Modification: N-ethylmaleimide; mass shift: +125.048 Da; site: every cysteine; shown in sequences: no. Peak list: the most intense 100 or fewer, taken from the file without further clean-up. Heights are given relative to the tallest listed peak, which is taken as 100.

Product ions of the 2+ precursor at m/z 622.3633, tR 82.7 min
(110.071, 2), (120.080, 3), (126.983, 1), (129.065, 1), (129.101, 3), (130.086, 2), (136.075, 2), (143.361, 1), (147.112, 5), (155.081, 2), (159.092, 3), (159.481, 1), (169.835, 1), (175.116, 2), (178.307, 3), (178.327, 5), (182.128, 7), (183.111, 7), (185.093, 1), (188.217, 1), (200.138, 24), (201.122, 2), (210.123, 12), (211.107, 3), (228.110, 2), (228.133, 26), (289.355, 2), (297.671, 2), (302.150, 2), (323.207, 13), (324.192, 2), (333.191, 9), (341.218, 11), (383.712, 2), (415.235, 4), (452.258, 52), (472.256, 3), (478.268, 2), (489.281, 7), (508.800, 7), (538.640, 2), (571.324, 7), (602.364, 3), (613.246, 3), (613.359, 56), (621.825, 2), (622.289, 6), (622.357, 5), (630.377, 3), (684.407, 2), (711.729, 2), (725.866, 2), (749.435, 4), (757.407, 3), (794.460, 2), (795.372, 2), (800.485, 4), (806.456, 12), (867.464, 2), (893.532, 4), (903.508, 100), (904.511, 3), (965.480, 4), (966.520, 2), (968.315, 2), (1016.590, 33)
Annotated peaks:
  147.11 y1
  333.19 y2
  489.28 y4
  602.36 y5
  749.44 y6
  806.46 y7
  903.51 y8
  452.26 y8(2+)
  1016.59 y9
  508.80 y9(2+)
  228.13 b2
  341.22 b3
  129.10 y1-H2O
  130.09 y1-NH3
  415.24 y3-NH3
  472.26 y4-NH3
  210.12 b2-H2O
  211.11 b2-NH3
  323.21 b3-H2O
  324.19 b3-NH3
  478.27 b5-NH3
  794.46 b8-H2O
  893.53 b9-H2O
  200.14 a2
  613.36 p-H2O(2+)
  155.08 internal PG
  302.15 internal PGF
  571.32 internal PGFIGV
  120.08 imm F
  159.09 imm W
  904.51 y8 iso1
Suggested sequence: QVLPGFIGVWK
Estimated confidence: 99%
Bonds covered: 8 of 10; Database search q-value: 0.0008; Neutral mass: 1242.712 Da

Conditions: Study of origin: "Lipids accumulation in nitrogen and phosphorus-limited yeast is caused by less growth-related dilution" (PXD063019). The study's record names Yarrowia lipolytica and Rhodotorula toruloides. The sample: strain: IFO0880; material: cells; method: label-free data-dependent acquisition, Orbitrap Fusion Lumos. The proteins had been digested by trypsin. These are HCD spectra.